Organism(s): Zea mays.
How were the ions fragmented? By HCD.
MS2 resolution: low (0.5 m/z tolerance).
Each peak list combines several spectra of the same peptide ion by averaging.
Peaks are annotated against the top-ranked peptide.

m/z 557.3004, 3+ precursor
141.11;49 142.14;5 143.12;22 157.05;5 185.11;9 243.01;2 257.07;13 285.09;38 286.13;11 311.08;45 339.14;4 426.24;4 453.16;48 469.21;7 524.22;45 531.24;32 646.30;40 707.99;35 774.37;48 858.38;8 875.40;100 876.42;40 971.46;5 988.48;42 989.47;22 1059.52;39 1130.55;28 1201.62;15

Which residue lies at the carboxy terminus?
Arginine, R.

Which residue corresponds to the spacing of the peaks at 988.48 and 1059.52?
Gap: 71.04 | Match: alanine (A) | Residue mass: 71.04

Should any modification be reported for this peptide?
No, there is none to report.

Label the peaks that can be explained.
531.24 = y4 | 646.30 = y5 +D | 774.37 = y6 +Q | 875.40 = y7 +T | 988.48 = y8 +L | 1059.52 = y9 +A | 1130.55 = y10 +A | 1201.62 = y11 +A | 707.99 = y14++ +AAA | 469.21 = b6 | 157.05 = y1-H2O | 285.09 = y2-H2O | 143.12 = y2-H2O++ | 257.07 = y4-H2O++ | 858.38 = y7-NH3 | 971.46 = y8-NH3 | 876.42 = y7 13C | 989.47 = y8 13C

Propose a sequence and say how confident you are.
SAPAAAAAALTQDDLKR 0.99

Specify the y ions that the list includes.
y4, y5, y6, y7, y8, y9, y10, y11 and y14.

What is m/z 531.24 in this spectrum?
The peak at m/z 531.24 comes from y4, that is, the last 4 residues (DLKR), charge 1+.